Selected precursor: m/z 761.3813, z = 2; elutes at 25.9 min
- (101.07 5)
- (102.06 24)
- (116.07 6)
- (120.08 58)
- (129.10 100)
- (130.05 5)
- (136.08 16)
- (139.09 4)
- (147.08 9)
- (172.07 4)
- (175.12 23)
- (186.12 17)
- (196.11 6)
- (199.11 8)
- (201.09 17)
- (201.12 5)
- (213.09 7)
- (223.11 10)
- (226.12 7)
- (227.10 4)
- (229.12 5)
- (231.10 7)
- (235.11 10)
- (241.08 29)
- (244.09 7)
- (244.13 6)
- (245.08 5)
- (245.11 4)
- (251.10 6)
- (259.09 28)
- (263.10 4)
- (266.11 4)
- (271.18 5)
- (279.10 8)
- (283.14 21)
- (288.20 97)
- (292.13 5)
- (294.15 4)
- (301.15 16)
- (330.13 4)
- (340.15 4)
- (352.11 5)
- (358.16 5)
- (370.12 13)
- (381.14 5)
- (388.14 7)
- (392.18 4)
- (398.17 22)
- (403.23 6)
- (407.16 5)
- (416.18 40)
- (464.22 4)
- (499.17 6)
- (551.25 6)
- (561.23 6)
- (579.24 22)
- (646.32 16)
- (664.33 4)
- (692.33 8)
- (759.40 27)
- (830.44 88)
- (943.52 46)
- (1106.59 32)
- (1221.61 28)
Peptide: DGKDYIALNEDLR [moderate] or DGKDYLALNEDLR [very low]
The sequence fits with Ile and with Leu.
Measured neutral mass: 1520.748 Da
What each peak is for the first candidate:
- (101.07 5) <unassigned>
- (102.06 24) <imm. E>
- (116.07 6) <unassigned>
- (120.08 58) <unassigned>
- (129.10 100) <unassigned>
- (130.05 5) <unassigned>
- (136.08 16) <imm. Y>
- (139.09 4) <unassigned>
- (147.08 9) <unassigned>
- (172.07 4) <unassigned>
- (175.12 23) <y1>
- (186.12 17) <GK internal>
- (196.11 6) <unassigned>
- (199.11 8) <unassigned>
- (201.09 17) <unassigned>
- (201.12 5) <DL-CO internal>
- (213.09 7) <unassigned>
- (223.11 10) <unassigned>
- (226.12 7) <unassigned>
- (227.10 4) <unassigned>
- (229.12 5) <DL internal>
- (231.10 7) <unassigned>
- (235.11 10) <unassigned>
- (241.08 29) <unassigned>
- (244.09 7) <NE internal>
- (244.13 6) <KD internal>
- (245.08 5) <ED internal>
- (245.11 4) <unassigned>
- (251.10 6) <DY-CO internal>
- (259.09 28) <unassigned>
- (263.10 4) <unassigned>
- (266.11 4) <unassigned>
- (271.18 5) <y2-NH3>
- (279.10 8) <DY internal>
- (283.14 21) <b3-H2O>
- (288.20 97) <y2>
- (292.13 5) <unassigned>
- (294.15 4) <unassigned>
- (301.15 16) <b3>
- (330.13 4) <unassigned>
- (340.15 4) <EDL-H2O internal>
- (352.11 5) <unassigned>
- (358.16 5) <EDL internal>
- (370.12 13) <unassigned>
- (381.14 5) <unassigned>
- (388.14 7) <unassigned>
- (392.18 4) <DYI internal>
- (398.17 22) <b4-H2O>
- (403.23 6) <y3>
- (407.16 5) <unassigned>
- (416.18 40) <b4>
- (464.22 4) <GKDY internal>
- (499.17 6) <unassigned>
- (551.25 6) <a5>
- (561.23 6) <b5-H2O>
- (579.24 22) <b5>
- (646.32 16) <y5>
- (664.33 4) <a6>
- (692.33 8) <b6>
- (759.40 27) <y6>
- (830.44 88) <y7>
- (943.52 46) <y8>
- (1106.59 32) <y9>
- (1221.61 28) <y10>

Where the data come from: Material from Homo sapiens was analysed. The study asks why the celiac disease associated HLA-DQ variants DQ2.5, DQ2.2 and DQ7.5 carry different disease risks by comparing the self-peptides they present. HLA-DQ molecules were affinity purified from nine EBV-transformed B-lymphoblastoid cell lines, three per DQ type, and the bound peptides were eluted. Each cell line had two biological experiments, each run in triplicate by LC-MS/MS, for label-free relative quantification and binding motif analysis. Sample conditions: strain: EBV-transformed B-lymphoblastoid cell line; material: cells; medium: RPMI with 10% fetal calf serum; extract: HLA-DQ bound peptides, anti-DQ affinity purification and acid elution; method: nano-LC C18, Q Exactive data-dependent acquisition, positive mode. Fragmented by HCD.